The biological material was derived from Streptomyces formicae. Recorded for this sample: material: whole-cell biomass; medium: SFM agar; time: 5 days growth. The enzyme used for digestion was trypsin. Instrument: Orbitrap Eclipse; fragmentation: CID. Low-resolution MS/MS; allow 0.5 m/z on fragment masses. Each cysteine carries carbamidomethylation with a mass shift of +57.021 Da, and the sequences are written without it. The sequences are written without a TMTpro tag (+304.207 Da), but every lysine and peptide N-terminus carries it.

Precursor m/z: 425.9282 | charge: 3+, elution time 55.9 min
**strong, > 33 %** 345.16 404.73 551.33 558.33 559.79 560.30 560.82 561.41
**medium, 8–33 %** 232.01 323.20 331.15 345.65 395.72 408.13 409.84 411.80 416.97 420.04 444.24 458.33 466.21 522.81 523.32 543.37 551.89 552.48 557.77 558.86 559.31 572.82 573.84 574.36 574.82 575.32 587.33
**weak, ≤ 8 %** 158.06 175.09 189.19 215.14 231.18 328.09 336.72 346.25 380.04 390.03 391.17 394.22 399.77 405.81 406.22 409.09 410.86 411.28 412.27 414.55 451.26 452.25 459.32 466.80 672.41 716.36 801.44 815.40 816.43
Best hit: RVEEILGR
How sure: 99%
Modifications: only the fixed ones; Molecular formula: C49[13C]7H99N15[15N]2O16; Theoretical neutral mass: 1274.7631 Da; Intensity explained: 37%; Bonds covered: 7 of 7; Precursor neutral mass: 1274.763 Da; Order taken from the database: none
Marked peaks: 158.06 -> y(1)-17; 175.09 -> y(1); 215.14 -> y(2)-17; 231.18 -> b(1)^2; 232.01 -> y(2); 345.16 -> y(3); 408.13 -> y(7)^2; 409.84 -> b(4)^2; 420.04 -> precursor-18^3; 458.33 -> y(4); 459.32 -> y(4)+i; 466.21 -> b(5)^2; 522.81 -> b(6)^2; 543.37 -> b(2)-17; 551.33 -> b(7)^2; 560.30 -> b(2); 587.33 -> y(5); 672.41 -> b(3)-17; 716.36 -> y(6); 801.44 -> b(4)-17; 815.40 -> y(7); 816.43 -> y(7)+i